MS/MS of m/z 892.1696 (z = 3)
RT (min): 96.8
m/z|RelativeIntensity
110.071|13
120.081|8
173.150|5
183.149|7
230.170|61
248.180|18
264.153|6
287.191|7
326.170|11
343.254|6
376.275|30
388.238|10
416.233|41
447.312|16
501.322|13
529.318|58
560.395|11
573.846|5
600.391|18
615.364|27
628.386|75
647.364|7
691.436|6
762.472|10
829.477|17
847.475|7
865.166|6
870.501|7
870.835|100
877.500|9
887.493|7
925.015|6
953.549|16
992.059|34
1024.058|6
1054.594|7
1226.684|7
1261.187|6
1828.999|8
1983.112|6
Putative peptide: (+229.16)-GELVPLDTVLDM(+15.99)LRDAMLAK(+229.16)
Chance of being right: 99%
Next best: none
Chemical formula: C112[13C]8H206N26[15N]2O35S2; Precursor mass error: +0.7 ppm; Explained intensity: 81%; Backbone bonds with an ion: 14 of 19; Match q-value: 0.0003; From protein: Adenylate kinase isoenzyme 1 (Ak1, Q9R0Y5); Measured neutral mass: 2673.487 Da
Matched peaks: y1 +K(+229.16) (376.275) | y2 +A (447.312) | y3 +L (560.395) | y4 +M (691.436) | y5 +A (762.472) | y6 +D (877.500) | y8^2+ +LR (573.846) | y9^2+ +M(+15.99) (647.364) | y16^2+ (1024.058) | b1 +(+229.16)-G (287.191) | b2 +E (416.233) | b3 +L (529.318) | b4 +V (628.386) | b7 +PLD (953.549) | b8 +T (1054.594) | y9-64^2+ (615.364) | y16-64 (1983.112) | y16-64^2+ (992.059) | a2 (388.238) | a3 (501.322) | a4 (600.391) | p-64^3+ (870.835) | internal PLD (326.170) | intact tag (230.170)

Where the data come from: The sample was sourced from Mus musculus. The study examines how protein isoform usage in the mouse heart changes with age and with isoproterenol-induced pathological hypertrophy, compared with the fetal gene program. Adult and aged mice of both sexes received saline or isoproterenol by osmotic pump for 7 or 14 days. Left ventricle proteomes were multiplexed with TMT 10-plex. Conditions of this sample: strain: C57BL/6J; material: heart left ventricle. The digest was prepared with trypsin. Instrument = Q Exactive; fragmentation = HCD.